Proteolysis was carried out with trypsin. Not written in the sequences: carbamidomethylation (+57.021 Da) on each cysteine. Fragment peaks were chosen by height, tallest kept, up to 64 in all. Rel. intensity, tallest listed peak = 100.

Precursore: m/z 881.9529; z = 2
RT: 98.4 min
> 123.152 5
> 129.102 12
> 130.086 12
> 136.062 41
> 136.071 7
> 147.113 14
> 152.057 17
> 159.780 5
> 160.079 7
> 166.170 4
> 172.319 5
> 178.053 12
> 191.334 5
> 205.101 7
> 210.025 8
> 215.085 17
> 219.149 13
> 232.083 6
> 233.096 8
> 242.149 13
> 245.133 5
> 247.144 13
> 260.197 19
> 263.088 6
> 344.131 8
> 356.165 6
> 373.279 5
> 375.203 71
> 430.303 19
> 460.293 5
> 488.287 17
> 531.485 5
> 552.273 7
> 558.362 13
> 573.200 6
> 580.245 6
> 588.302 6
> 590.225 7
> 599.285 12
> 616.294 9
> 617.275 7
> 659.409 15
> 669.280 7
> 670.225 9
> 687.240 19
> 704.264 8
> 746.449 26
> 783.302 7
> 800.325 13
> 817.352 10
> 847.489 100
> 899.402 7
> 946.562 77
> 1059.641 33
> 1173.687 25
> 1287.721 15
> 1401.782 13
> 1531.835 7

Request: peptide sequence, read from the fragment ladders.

The precursor has m/z 881.9529 and charge 2+, which gives a neutral mass of 1761.891 Da.

y series, C-terminal residue first, counted from water plus a proton (19.018):
y1 147.113: +128.095 = K
y2 260.197: +113.084 = L/I
y3 373.279: +113.082 = L/I
y4 430.303: +57.024 = G
y5 558.362: +128.059 = Q
y6 659.409: +101.047 = T
y7 746.449: +87.040 = S
y8 847.489: +101.040 = T
y9 946.562: +99.073 = V
y10 1059.641: +113.079 = L/I
y11 1173.687: +114.046 = N
y12 1287.721: +114.034 = N
y13 1401.782: +114.061 = N
Interval from the last y ion to the full peptide (MH+): 361.12 = a stretch that the mass alone does not identify

The b series goes from the N-terminus, and its starting value is a proton (1.007):
b2 233.096: +232.089 = tentatively M + T, order unknown
b 590.225: +357.129 = a stretch that the mass alone does not identify
b 704.264: +114.039 = N
b 817.352: +113.088 = L/I

b 233.096 plus y 1401.782 differs from the neutral mass plus two protons by 129.03 = E

The steps fix {232.089}ENNNLVTSTQGLLK, where a mass stands for residues that they leave open. L is written for L/I.

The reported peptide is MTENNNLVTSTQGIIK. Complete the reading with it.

232.089: MT, 232.088 by calculation
Total: 1761.893 Da calculated, 1761.891 Da from the precursor.

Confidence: 0.99
Ion assignments:
* 147.113 = y1 +K
* 260.197 = y2 +I
* 373.279 = y3 +I
* 430.303 = y4 +G
* 558.362 = y5 +Q
* 659.409 = y6 +T
* 746.449 = y7 +S
* 847.489 = y8 +T
* 946.562 = y9 +V
* 1059.641 = y10 +L
* 1173.687 = y11 +N
* 1287.721 = y12 +N
* 1401.782 = y13 +N
* 233.096 = b2 +MT
* 590.225 = b5 +ENN
* 704.264 = b6 +N
* 817.352 = b7 +L
* 129.102 = y1-H2O
* 130.086 = y1-NH3
* 215.085 = b2-H2O
* 344.131 = b3-H2O
* 573.200 = b5-NH3
* 687.240 = b6-NH3
* 800.325 = b7-NH3
* 899.402 = b8-NH3
* 205.101 = a2